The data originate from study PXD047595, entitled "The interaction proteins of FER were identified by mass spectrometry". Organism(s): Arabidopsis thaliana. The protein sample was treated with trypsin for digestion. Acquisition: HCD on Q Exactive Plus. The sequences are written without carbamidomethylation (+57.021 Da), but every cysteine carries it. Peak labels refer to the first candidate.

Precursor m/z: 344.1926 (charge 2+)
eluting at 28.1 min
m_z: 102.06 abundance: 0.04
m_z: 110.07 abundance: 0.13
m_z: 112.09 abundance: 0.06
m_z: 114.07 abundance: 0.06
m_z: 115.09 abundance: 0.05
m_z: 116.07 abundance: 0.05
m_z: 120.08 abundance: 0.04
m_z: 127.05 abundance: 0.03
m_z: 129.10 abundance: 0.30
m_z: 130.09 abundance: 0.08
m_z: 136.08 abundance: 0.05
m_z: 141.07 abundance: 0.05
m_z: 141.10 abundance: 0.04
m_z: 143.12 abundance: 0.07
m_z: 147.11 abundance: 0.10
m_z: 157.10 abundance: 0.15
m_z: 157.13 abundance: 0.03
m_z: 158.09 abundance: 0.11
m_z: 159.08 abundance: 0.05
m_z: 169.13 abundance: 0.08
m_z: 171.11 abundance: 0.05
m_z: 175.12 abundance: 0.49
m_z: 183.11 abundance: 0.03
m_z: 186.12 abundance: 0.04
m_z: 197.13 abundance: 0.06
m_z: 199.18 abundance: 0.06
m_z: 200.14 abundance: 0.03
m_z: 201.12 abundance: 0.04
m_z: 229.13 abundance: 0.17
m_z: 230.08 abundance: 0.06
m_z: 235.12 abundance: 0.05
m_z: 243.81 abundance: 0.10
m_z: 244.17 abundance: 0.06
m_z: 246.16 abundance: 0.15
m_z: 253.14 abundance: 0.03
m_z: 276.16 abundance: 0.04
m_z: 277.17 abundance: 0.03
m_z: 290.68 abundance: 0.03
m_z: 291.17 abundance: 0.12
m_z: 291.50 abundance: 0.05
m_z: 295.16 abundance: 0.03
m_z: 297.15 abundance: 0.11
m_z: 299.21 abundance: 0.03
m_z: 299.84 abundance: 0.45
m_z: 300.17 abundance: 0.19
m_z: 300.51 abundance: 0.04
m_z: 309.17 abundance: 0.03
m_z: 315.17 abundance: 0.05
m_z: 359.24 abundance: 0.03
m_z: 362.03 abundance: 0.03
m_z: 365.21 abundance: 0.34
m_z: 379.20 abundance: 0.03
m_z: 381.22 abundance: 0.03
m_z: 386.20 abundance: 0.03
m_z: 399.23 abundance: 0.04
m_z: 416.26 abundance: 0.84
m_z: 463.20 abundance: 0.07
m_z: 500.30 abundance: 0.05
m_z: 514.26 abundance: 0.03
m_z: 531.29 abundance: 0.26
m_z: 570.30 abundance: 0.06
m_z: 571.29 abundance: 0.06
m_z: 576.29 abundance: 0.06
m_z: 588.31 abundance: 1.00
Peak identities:
175.12 y1
246.16 y2
359.24 y3
416.26 y4
531.29 y5
588.31 y6
157.10 b2
158.09 y1-17
229.13 y2-17
399.23 y4-17
514.26 y5-17
570.30 y6-18
571.29 y6-17
129.10 a2
143.12 int. GI-28
171.11 int. GI
230.08 int. GDG
112.09 imm. R-17
Interpretation: VGDGIAR
Match confidence: 0.99
Modifications: none
Formula: C28H50N10O10
Backbone bonds with an ion: 6 of 6
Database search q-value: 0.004
Source protein: ATP synthase subunit alpha, chloroplastic (atpA, P56757)
Taxon: Arabidopsis thaliana
Specificity: one end was not made by the enzyme
Order taken from the database: none